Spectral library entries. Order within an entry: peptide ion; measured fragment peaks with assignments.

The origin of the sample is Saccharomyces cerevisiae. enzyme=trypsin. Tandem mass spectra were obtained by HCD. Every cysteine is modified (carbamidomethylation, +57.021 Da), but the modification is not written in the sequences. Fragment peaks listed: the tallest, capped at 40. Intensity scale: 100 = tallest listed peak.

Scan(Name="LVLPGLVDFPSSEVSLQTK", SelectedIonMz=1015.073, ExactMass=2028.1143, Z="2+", Mz=[120.081, 129.103, 136.077, 147.114, 173.503, 173.512, 183.151, 185.166, 201.125, 213.162, 219.115, 243.136, 248.163, 256.132, 268.168, 326.247, 339.242, 364.136, 367.237, 371.231, 480.322, 482.266, 576.337, 593.406, 629.335, 852.453, 873.449, 891.480, 908.995, 914.997, 1075.572, 1172.588, 1222.642, 1337.669, 1436.739, 1533.695, 1546.706, 1549.804, 1629.854, 1703.908], abundance=[13, 13, 10, 12, 44, 53, 9, 29, 11, 42, 11, 9, 10, 11, 34, 9, 15, 10, 22, 11, 20, 41, 9, 12, 14, 100, 13, 9, 30, 12, 89, 9, 39, 47, 31, 10, 14, 10, 27, 26], label=["immonium F", "y1-H2O", "", "y1", "", "", "", "a2", "internal-SL", "b2", "", "", "y2", "", "internal-LPG", "b3", "", "", "internal-VLPG", "", "b5", "internal-PGLVD", "y5", "b6", "internal-PGLVDF", "y16 2+", "", "y8", "y17 2+", "", "y10", "", "y11", "y12", "y13", "", "", "", "", "y16"])
Confidence: 99%